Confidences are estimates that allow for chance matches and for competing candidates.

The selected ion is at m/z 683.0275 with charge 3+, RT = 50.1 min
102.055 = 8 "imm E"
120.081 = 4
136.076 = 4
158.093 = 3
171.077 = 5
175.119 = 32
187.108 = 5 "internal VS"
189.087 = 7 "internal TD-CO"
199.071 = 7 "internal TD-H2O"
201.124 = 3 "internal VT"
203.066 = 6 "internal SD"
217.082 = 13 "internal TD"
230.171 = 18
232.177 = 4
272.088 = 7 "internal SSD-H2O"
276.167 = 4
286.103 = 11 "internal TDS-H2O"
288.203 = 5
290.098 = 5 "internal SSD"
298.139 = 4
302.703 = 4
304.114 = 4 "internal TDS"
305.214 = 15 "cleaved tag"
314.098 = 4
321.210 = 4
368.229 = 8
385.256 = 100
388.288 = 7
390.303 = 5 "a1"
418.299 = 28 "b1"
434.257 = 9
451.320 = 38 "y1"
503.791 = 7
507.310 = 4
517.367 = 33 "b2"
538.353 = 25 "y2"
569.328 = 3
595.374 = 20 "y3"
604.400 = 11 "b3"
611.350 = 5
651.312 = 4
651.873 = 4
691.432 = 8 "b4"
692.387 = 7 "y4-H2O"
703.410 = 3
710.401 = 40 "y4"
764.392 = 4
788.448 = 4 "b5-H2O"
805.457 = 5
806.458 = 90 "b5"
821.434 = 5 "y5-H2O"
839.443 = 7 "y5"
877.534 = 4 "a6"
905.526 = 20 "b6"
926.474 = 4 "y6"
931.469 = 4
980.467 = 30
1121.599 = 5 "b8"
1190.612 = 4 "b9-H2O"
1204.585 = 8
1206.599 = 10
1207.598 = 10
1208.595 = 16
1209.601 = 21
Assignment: (tmtpro)-LVSSDVTDSEN(deam)GSK(tmtpro)
Probability: 99%
Chemical formula: C73[13C]14H145N17[15N]4O34; Precursor mass error: -0.4 ppm; Explained intensity: 56%; Backbone bonds with an ion: 12 of 13; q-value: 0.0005; Measured neutral mass: 2046.061 Da

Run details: The sample was taken from Arabidopsis thaliana. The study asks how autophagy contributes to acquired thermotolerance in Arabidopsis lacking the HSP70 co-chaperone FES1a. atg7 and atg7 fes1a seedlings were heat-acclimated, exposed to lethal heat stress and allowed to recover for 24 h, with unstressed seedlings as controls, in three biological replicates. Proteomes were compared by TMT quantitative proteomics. Sample conditions: material: seedlings; medium: MS solid medium. Proteolytic enzyme: trypsin. MS2 spectra: HCD, acquired on Q Exactive HF.